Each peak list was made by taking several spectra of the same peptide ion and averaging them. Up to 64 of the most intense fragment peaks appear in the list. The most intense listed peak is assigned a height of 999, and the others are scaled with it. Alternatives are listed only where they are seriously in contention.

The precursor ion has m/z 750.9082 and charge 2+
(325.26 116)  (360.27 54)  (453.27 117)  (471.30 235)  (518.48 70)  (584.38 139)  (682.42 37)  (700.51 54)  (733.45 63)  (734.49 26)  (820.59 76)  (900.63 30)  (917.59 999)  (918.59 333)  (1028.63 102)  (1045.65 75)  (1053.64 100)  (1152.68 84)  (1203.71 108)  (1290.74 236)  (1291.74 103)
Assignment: IPSGTQPGTTLVMAK
Estimated probability: 99%
Mods: none; Calculated monoisotopic mass: 1499.8018 Da; Share of listed intensity explained: 76%; Backbone bonds with an ion: 7 of 14; Residues the ladder does not order: I1-P2, G4-T5, G8-L11, M13-K15
Fragment matches: 917.59 is y9, 918.59 is y9 iso1, 1290.74 is y13, 584.38 is b6, 1203.71 is y12, 1291.74 is y13 iso1, 1028.63 is y10-NH3, 1053.64 is b11, 1152.68 is b12, 820.59 is y8, 1045.65 is y10, 900.63 is y9-NH3

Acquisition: In terms of species, the sample is from Zea mays. Which fragmentation method? HCD. Fragment tolerance: 0.5 m/z.